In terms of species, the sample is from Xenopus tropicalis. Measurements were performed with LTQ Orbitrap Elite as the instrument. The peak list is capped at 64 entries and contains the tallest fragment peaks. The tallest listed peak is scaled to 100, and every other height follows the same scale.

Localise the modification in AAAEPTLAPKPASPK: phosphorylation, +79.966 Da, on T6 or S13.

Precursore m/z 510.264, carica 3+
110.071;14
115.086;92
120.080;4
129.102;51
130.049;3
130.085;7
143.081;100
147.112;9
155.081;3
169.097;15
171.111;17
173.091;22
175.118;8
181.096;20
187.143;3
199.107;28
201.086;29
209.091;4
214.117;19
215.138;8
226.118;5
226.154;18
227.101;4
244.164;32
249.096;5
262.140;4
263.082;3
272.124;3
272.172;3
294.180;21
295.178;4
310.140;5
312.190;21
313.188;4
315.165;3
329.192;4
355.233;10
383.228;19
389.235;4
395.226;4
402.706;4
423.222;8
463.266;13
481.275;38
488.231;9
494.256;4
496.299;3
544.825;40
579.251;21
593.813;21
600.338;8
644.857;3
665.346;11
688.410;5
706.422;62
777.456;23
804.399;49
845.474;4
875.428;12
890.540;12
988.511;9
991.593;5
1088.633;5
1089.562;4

Fits S13, not T6: y5 at 579.251, y8 at 875.428 and y9 at 988.511. The residue carrying it is S13: AAAEPTLAPKPAS(+79.97)PK.

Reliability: high
Fragment annotation:
y1 147.112
y2 244.164
y5 579.251
y7 804.399
y7^2 402.706
y8 875.428
y9 988.511
y10 1089.562
y11^2 593.813
b2 143.081
b3 214.117
y1-H2O 129.102
y1-NH3 130.085
y2-H2O 226.154
y3-H3PO4 313.188
y5-H3PO4 481.275
y7-H3PO4 706.422
y8-H3PO4 777.456
y8-H3PO4^2 389.235
y9-H3PO4 890.540
y10-H3PO4 991.593
y10-H3PO4^2 496.299
y11-H3PO4 1088.633
y11-H3PO4^2 544.825
y13-H3PO4^2 644.857
a2 115.086
int. AP 169.097
int. PT-CO 171.111
int. AE-CO 173.091
int. PT-H2O 181.096
int. TL-CO 187.143
int. PT 199.107
int. AE 201.086
int. EP-H2O 209.091
int. TL 215.138
int. EP 227.101
int. AAE 272.124
int. PTL-H2O 294.180
int. PTL 312.190
int. PTLA 383.228